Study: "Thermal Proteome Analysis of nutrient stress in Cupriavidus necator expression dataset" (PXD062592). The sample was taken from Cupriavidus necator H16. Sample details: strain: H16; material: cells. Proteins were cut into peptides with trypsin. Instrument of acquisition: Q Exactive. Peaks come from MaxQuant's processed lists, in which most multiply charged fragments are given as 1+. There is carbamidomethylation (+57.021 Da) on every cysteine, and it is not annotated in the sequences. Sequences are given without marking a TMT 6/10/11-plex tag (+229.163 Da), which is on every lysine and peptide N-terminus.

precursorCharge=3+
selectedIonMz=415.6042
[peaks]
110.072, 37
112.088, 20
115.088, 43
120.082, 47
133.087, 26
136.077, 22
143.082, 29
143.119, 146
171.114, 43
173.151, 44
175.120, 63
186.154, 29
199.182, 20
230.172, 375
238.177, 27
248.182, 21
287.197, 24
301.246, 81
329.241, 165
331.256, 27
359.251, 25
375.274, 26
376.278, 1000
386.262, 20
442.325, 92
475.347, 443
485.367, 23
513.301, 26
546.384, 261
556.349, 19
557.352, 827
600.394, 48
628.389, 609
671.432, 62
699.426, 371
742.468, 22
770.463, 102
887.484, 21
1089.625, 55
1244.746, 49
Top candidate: VLDAAAVK, 99%
Modifications: only the fixed ones; Chemical formula: C51[13C]8H103N11[15N]2O15; Monoisotopic mass: 1243.7906 Da; Precursor mass error: +0.2 ppm; Matched intensity: 89%; From protein: Large ribosomal subunit protein uL10 (rplJ, Q0K604); Order taken from the database: none
Ions assigned: 115.088 AA-CO internal | 143.082 AA internal | 143.119 AV-CO internal | 171.114 AV internal | 230.172 tag ion | 238.177 y2 2+ | 301.246 a1 | 329.241 b1 | 359.251 y1-NH3 | 376.278 y1 | 442.325 b2 | 475.347 y2 | 546.384 y3 | 557.352 b3 | 600.394 y4-NH3 | 628.389 b4 | 671.432 y5-NH3 | 699.426 b5 | 742.468 a6 | 770.463 b6